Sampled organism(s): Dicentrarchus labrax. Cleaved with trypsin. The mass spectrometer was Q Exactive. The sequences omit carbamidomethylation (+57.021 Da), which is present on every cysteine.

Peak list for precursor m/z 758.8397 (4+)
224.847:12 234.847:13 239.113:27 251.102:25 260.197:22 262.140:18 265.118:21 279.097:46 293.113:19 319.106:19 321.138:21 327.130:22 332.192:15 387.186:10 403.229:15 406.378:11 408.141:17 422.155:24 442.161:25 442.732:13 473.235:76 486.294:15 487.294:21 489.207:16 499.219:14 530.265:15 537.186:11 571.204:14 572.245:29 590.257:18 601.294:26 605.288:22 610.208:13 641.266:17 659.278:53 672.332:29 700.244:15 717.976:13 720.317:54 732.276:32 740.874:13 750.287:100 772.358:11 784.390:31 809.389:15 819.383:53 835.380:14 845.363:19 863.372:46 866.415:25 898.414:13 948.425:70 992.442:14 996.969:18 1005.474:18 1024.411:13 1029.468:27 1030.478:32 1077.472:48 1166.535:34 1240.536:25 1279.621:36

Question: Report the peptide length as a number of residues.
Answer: The peptide has 28 residues.

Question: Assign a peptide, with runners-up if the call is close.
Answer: HTSYTCICGTGNNSSILHYGHAGAPNDK - near certain, 99%

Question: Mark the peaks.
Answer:
239.113: b(2)
262.140: y(2)
319.106: int(CGT)
327.130: int(PND)
473.235: y(4)
489.207: b(4)
572.245: b(5)-18
590.257: b(5)
601.294: y(6)
672.332: y(7)
732.276: b(6)-18
750.287: b(6)
809.389: y(8)
835.380: a(7)
845.363: b(7)-18
863.372: b(7)
866.415: y(9)
996.969: y(20)-17(2+)
1005.474: y(20)(2+)
1029.468: y(10)
1030.478: y(10) iso1
1166.535: y(11)
1279.621: y(12)

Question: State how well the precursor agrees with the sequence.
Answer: Computed m/z 758.8398, giving -0.1 ppm error.